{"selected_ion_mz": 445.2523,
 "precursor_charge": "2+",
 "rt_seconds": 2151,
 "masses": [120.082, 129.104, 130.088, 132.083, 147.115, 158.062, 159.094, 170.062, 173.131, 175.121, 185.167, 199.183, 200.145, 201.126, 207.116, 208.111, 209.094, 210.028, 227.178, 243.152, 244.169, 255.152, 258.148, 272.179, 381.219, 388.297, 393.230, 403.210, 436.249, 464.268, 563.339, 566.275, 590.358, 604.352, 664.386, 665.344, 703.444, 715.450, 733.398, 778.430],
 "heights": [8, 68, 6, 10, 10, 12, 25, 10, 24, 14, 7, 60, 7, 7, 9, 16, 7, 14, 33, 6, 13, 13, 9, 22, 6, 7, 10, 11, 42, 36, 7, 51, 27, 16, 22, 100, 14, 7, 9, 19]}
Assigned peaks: [(120.082, "Imm-F"), (175.121, "y1"), (208.111, "b2-H2O"), (209.094, "b2-NH3"), (393.230, "y3"), (436.249, "prec-H2O(2+)"), (464.268, "y4"), (563.339, "y5"), (664.386, "y6")]
Call: QPTVAFAR
Confidence: 0.99
PTMs: none; Molecular formula: C40H64N12O11; Calculated mass: 888.4818 Da; Mass error: +9.3 ppm; Intensity explained: 20%; Precursor neutral mass: 888.490 Da

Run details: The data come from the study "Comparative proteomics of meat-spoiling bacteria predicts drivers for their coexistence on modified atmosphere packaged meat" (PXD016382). The sample: material: bacterial cells; medium: meat simulation medium; time: exponential growth phase. Protein cleavage by trypsin. The spectra come from Q Exactive HF-X, and fragmentation was by HCD.